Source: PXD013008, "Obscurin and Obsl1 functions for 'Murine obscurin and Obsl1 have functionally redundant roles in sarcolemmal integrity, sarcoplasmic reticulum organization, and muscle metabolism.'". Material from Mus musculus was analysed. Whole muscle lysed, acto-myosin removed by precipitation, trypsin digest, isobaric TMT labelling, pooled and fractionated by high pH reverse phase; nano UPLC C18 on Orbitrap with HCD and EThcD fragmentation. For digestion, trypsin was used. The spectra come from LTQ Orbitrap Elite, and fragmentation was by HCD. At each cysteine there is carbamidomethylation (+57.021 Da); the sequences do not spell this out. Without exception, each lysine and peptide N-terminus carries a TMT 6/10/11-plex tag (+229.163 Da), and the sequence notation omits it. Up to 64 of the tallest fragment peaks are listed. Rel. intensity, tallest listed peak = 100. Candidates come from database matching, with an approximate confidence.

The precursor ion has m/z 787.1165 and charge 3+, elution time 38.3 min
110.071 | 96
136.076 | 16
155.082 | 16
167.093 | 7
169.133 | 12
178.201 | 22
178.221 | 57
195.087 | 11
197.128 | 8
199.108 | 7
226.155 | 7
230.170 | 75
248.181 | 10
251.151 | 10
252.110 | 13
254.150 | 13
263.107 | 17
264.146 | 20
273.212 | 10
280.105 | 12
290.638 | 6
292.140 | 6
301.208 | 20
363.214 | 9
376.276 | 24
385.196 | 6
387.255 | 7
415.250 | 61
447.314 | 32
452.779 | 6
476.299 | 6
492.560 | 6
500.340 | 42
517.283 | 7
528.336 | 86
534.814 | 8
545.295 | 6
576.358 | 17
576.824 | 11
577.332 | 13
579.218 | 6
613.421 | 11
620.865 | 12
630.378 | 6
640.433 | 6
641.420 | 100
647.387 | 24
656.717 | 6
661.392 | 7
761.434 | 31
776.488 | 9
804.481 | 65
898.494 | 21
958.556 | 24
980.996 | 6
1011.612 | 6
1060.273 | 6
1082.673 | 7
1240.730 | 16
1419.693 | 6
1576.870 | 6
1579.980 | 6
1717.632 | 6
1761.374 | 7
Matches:
#1 ANIIYPGHGPVIHNAEAK - almost certain, 99%
Modified residues: only the fixed ones; Chemical formula: C102[13C]8H173N27[15N]2O28; Calculated monoisotopic mass: 2358.3214 Da; Precursor error: +2.7 ppm; Share of listed intensity explained: 72%; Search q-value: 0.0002; From protein: Endoribonuclease LACTB2 (Lactb2, Q99KR3); Species: Mus musculus
Fragment ions: 641.420 -> b4, 110.071 -> Imm-H, 528.336 -> b3, 230.170 -> cleaved tag, 804.481 -> b5, 415.250 -> b2, 500.340 -> a3, 447.314 -> y2, 761.434 -> y5, 376.276 -> y1, 647.387 -> y4, 958.556 -> b7, 898.494 -> y6, 301.208 -> b1, 576.358 -> y3, 155.082 -> internal PG, 136.076 -> Imm-Y, 254.150 -> internal GPV, 252.110 -> internal HN, 169.133 -> internal PV-CO, 613.421 -> a4, 195.087 -> internal GH, 576.824 -> b9 2+, 273.212 -> a1, 251.151 -> internal IH, 776.488 -> a5, 197.128 -> internal PV, 167.093 -> internal GH-CO, 387.255 -> a2, 292.140 -> internal PGH